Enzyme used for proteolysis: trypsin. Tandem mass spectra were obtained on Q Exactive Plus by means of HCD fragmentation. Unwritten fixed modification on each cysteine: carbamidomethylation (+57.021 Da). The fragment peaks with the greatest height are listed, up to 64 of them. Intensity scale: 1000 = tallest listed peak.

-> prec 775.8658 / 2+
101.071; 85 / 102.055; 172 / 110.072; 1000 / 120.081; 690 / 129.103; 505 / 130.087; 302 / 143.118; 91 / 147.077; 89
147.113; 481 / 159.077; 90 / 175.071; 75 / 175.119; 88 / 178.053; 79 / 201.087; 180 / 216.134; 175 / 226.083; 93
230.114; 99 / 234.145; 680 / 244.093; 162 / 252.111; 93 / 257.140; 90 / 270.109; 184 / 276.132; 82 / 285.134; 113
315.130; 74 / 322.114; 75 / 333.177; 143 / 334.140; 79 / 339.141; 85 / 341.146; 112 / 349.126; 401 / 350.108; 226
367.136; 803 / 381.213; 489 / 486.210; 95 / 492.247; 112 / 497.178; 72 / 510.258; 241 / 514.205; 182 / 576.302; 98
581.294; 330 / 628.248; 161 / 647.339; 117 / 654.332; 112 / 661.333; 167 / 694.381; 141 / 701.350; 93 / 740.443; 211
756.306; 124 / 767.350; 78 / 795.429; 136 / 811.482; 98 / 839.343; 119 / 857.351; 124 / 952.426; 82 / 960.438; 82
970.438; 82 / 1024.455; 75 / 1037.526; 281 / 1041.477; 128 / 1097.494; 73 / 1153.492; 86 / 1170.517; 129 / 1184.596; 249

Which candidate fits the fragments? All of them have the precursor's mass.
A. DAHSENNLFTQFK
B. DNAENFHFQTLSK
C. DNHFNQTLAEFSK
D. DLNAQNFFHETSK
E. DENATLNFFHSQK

Answer: C
How many b and y ions does each candidate match? 1 for A, 3 for B, 18 for C, 2 for D and 1 for E.

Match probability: 99%
Peak annotations:
101.071,Imm-Q
102.055,Imm-E
110.072,Imm-H
120.081,Imm-F
129.103,y(1)-H2O
130.087,y(1)-NH3
147.113,y(1)
201.087,int(AE)
216.134,y(2)-H2O
230.114,int(QT)
234.145,y(2)
252.111,int(NH)
257.140,int(HF-CO)
285.134,int(HF)
339.141,a(3)
349.126,b(3)-H2O
350.108,b(3)-NH3
367.136,b(3)
381.213,y(3)
486.210,a(4)
492.247,y(4)-H2O
497.178,b(4)-NH3
510.258,y(4)
514.205,b(4)
581.294,y(5)
628.248,b(5)
661.333,y(11)^2
694.381,y(6)
756.306,b(6)
767.350,prec-NH3^2
795.429,y(7)
839.343,b(7)-H2O
857.351,b(7)
952.426,b(8)-H2O
970.438,b(8)
1024.455,b(9)-NH3
1037.526,y(9)
1041.477,b(9)
1153.492,b(10)-NH3
1170.517,b(10)
1184.596,y(10)